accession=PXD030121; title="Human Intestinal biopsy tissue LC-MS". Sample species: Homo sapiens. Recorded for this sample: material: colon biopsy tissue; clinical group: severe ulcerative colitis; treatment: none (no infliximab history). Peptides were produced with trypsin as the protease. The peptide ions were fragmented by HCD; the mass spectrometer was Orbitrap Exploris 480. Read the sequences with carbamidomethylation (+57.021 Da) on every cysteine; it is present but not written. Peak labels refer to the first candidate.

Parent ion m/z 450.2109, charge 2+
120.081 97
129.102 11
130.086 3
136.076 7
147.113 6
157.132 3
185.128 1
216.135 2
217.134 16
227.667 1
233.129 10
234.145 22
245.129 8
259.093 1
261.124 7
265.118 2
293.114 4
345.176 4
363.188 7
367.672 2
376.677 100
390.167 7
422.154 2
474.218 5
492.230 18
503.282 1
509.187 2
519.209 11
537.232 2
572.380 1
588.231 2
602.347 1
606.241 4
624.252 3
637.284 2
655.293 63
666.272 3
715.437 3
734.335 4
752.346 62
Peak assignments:
  655.293 y(5)
  234.145 y(2)
  492.230 y(4)
  217.134 a(2)
  129.102 y(1)-H2O
  245.129 b(2)
  363.188 y(3)
  136.076 imm. Y
  147.113 y(1)
  474.218 y(4)-H2O
  345.176 y(3)-H2O
  130.086 y(1)-NH3
  422.154 internal YEE
  216.135 y(2)-H2O
  537.232 b(4)
  637.284 y(5)-H2O
  509.187 internal YEES
First choice: MIYEESK
Confidence: secure
Formula: C39H62N8O14S
Theoretical neutral mass: 898.4106 Da
Error: -3.7 ppm
Matched intensity: 35%
Backbone bonds with an ion: 5 of 6
Protein match: Cyclic AMP-responsive element-binding protein 5 (CREB5, Q02930)
Location: 1-7
Organism: Homo sapiens
Observed mass: 898.407 Da